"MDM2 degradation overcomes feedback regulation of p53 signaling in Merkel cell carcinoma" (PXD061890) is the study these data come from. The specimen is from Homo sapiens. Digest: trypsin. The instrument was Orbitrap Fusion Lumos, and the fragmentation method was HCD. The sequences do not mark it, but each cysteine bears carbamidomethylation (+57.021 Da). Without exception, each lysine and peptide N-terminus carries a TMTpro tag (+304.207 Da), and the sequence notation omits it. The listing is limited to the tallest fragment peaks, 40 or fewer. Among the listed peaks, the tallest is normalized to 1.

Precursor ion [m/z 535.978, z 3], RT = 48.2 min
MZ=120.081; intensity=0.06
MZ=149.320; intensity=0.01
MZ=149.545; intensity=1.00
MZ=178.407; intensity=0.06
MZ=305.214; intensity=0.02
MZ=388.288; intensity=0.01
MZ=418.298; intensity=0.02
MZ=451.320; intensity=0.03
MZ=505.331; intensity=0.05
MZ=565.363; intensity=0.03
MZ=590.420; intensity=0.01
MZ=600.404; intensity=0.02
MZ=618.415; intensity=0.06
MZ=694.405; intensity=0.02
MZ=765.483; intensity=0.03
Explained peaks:
451.320	y1 +K
565.363	y2 +N
694.405	y3 +E
418.298	b1 +L
505.331	b2 +S
618.415	b3 +I
765.483	b4 +F
600.404	b3-H2O
590.420	a3
120.081	F immonium
305.214	whole tag
Matches:
1. LSIFM(ox)ENK [99%]
PTMs: oxidation on M5
Elemental formula: C60[13C]14H122N12[15N]4O20S
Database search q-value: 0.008
Source protein: Kinesin-associated protein 3 (KIFAP3, Q92845)
Location: 330-337
Species: Homo sapiens
Precursor neutral mass: 1604.912 Da
Order taken from the database: none